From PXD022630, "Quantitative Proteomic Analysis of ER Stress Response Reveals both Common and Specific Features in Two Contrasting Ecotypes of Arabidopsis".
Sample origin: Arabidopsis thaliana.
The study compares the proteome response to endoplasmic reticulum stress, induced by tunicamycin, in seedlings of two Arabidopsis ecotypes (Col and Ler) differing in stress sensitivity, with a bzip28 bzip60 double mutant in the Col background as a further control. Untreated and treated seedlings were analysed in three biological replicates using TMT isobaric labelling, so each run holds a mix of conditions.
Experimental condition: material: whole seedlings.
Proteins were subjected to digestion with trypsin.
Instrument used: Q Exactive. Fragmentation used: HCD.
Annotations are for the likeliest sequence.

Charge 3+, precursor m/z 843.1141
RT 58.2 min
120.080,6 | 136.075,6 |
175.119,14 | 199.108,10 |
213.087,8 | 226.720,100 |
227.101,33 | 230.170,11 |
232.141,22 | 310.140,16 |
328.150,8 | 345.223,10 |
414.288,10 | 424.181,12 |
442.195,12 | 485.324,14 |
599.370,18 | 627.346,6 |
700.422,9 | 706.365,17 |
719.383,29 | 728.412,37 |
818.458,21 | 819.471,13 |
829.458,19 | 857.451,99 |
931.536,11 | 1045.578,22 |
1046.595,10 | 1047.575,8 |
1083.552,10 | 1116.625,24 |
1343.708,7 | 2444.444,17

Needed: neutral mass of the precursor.
Evaluating 3 × (m/z − 1.00728) gives 2526.320 Da.

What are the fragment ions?
b6 857.451, b5 728.412, EP internal 227.101, y6 719.383, y10 1116.625, y9 1045.578, y2 232.141, y7 818.458, a6 829.458, b4 599.370, PET-H2O internal 310.140, b3 485.324, y1 175.119, y7 isotope 819.471, PETN internal 442.195, cleaved tag 230.170, y8 931.536, y3 345.223, EP-CO internal 199.108, y9 isotope 1046.595, b2 414.288, b8 1083.552, a5 700.422, PET internal 328.150

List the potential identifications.
(+229.16)-ALANEEPETNLANLVC(+57.02)TILGR
Conf.: 99%

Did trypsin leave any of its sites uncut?
No missed sites.

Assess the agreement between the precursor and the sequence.
The expected m/z is 843.1178, making the error -4.4 ppm.

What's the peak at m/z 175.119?
Assignment for m/z 175.119: y1, i.e. the last residue (R), charge 1+.